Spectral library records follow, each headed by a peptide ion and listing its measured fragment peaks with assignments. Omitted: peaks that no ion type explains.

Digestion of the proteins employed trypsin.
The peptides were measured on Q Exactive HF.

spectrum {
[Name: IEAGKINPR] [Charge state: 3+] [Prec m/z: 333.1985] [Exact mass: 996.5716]
m/z  Height %  assignment
158.092  10  y1-NH3
175.119  50  y1
215.139  21  a2
243.133  6  b2
255.145  28  y2-NH3
272.171  44  y2
369.188  14  y3-NH3
386.213  46  y3
433.745  6  y8-H2O²⁺
481.276  7  b5-H2O
499.299  100  y4
627.395  7  y5
684.415  28  y6
755.449  4  y7
}
Confidence: 99%

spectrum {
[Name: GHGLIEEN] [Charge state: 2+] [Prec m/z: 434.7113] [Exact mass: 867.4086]
m/z  Height %  assignment
133.061  75  y1
167.093  29  a2
195.088  69  b2
234.098  10  b3-H2O
244.092  25  y2-H2O
252.109  100  b3
308.172  8  int(HGL)
337.199  37  a4
347.183  8  b4-H2O
365.192  48  b4
450.281  12  a5
478.278  22  b5
607.316  10  b6
}
Confidence: 98%